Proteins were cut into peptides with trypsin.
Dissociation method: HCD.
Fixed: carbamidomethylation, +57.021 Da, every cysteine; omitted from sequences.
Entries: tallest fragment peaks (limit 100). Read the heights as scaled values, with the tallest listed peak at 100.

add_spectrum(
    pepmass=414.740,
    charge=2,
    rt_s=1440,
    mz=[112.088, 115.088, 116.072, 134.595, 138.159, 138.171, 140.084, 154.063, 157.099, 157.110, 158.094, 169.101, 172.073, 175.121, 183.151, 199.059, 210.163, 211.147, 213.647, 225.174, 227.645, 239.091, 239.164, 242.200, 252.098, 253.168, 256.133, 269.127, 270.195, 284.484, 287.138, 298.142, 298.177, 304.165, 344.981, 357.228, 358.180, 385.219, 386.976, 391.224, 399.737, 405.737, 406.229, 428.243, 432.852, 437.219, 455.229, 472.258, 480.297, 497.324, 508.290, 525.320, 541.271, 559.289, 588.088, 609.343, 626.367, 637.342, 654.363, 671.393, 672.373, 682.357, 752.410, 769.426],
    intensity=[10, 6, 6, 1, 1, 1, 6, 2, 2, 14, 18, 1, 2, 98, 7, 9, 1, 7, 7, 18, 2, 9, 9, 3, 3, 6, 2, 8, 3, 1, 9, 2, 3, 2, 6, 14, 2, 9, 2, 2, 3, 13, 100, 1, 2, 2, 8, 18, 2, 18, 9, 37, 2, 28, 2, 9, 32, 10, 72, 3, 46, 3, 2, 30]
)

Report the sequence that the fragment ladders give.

Precursor neutral mass is 827.465 Da (m/z 414.740, charge state 2+).

y ions, from the C-terminus, starting at water plus a proton (19.018):
y1 175.121: +156.103 = R
y2 304.165: +129.044 = E
y4 472.258: +168.093 = a gap that fits A + P (order open)
y5 559.289: +87.031 = S
y6 672.373: +113.084 = L/I
What remains between the final y ion and the whole peptide (MH+)? 156.10 = R

Beginning at a proton (1.007), read the b ions from the N-terminus:
b2 270.195: +269.188 = a gap that fits L/I + R (order open)
b3 357.228: +87.033 = S
b5 525.320: +168.092 = a gap that fits A + P (order open)
b6 654.363: +129.043 = E
Final b -> MH+ less water: 156.10 = R

So far the sequence reads RLS[gap 168.092]ER, with masses in place of the unread parts. Read L as L or I.

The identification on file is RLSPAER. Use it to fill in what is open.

168.092 = PA (calculated 168.090)
The peptide's calculated mass is 827.461 Da.

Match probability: 99%
Matched peaks:
175.121	y1
304.165	y2
472.258	y4
559.289	y5
672.373	y6
270.195	b2
357.228	b3
227.645	b4 2+
525.320	b5
654.363	b6
157.110	y1-H2O
158.094	y1-NH3
287.138	y2-NH3
358.180	y3-NH3
455.229	y4-NH3
253.168	b2-NH3
508.290	b5-NH3
637.342	b6-NH3
242.200	a2
497.324	a5
626.367	a6
405.737	precursor-H2O 2+
406.229	precursor-NH3 2+
169.101	int(PA)
256.133	int(SPA)
298.142	int(PAE)
298.177	int(LSP)
112.088	imm R-NH3